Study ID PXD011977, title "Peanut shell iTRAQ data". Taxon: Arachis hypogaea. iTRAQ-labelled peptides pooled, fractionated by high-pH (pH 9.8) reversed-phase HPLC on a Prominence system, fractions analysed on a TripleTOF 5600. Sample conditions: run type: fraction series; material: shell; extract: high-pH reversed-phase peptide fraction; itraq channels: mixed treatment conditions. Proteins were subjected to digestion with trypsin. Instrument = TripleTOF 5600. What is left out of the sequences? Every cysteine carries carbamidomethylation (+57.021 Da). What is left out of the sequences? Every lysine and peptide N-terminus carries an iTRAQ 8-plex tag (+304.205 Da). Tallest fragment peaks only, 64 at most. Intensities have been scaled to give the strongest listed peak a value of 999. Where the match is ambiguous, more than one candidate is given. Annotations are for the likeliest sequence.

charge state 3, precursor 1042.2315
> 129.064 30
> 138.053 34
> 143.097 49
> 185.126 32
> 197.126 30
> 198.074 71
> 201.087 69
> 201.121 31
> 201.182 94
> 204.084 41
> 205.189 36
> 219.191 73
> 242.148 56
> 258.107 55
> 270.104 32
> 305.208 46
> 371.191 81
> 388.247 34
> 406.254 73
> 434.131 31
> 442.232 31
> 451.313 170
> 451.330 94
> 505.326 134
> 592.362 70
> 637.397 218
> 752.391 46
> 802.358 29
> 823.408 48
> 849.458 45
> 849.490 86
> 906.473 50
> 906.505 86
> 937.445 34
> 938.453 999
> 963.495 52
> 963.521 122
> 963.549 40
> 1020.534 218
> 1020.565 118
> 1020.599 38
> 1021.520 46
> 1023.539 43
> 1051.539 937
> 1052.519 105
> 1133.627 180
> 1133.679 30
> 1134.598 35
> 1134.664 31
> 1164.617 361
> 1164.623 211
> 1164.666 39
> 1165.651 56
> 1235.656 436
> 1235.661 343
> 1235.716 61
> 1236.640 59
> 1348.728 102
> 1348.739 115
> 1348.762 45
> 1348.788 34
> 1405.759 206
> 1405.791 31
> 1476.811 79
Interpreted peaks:
- 451.313: y1 +K
- 637.397: y2 +W
- 849.490: y4 +PD
- 906.505: y5 +G
- 963.521: y6 +G
- 1020.534: y7 +G
- 1133.627: y8 +L
- 406.254: b1 +T
- 505.326: b2 +V
- 592.362: b3 +S
- 752.391: b4 +C
- 938.453: b6 +AD
- 1051.539: b7 +I
- 1164.623: b8 +L
- 1235.661: b9 +A
- 1348.739: b10 +L
- 1405.759: b11 +G
- 1476.811: b12 +A
- 1023.539: a7
- 201.087: int AE
- 242.148: int ALG
- 258.107: int GAE
- 371.191: int LGAE
- 434.131: int SCAD
Candidates, best first: {"TVSCADILALGAEISSVLGGGPDWK": 0.99}
Modified residues: only the fixed ones
Chemical formula: C124[13C]14H226N34[15N]2O43S
Calculated mass: 3123.6736 Da
Share of listed intensity explained: 63%
Bond coverage: 18 of 24
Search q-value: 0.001
Specificity: one end was not made by the enzyme
Order not shown by the fragments: A5-D6, E13-V17, P22-D23